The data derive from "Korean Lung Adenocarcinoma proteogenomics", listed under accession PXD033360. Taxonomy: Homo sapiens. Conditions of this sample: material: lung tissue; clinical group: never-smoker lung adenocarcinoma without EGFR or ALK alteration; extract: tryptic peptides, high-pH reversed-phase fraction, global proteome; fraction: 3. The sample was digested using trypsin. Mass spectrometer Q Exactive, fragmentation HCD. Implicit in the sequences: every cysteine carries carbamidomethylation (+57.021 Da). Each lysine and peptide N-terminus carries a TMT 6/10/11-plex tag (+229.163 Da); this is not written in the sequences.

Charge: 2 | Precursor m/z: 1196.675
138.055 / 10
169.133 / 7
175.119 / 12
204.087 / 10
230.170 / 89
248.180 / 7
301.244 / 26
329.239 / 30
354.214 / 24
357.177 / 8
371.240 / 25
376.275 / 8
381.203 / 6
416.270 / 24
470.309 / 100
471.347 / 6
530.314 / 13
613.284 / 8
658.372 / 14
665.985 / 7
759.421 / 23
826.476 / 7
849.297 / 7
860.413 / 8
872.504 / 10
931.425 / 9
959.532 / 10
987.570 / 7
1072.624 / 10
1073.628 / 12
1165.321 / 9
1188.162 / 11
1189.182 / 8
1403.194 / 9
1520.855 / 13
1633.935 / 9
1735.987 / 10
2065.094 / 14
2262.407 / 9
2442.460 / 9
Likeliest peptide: VSNQTLSLFFTVLQDVPVR (prob. 0.99)
Mods: only the fixed ones
Formula: C107[13C]4H179N26[15N]O31
Calculated monoisotopic mass: 2391.3365 Da
Share of listed intensity explained: 74%
Backbone bonds with an ion: 12 of 18
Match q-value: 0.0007
Protein match: Alpha-2-macroglobulin (A2M, P01023)
Protein positions: 1422-1440
Neutral mass: 2391.335 Da
Explained peaks:
175.119: y1
230.170: tag ion
301.244: a1
329.239: b1
354.214: y3-NH3
357.177: int(LQD)
371.240: y3
416.270: b2
470.309: y4
530.314: b3
658.372: b4
759.421: b5
826.476: y7
872.504: b6
959.532: b7
1072.624: b8
1073.628: b8 isotope
1188.162: p-NH3++
1520.855: y13
1633.935: y14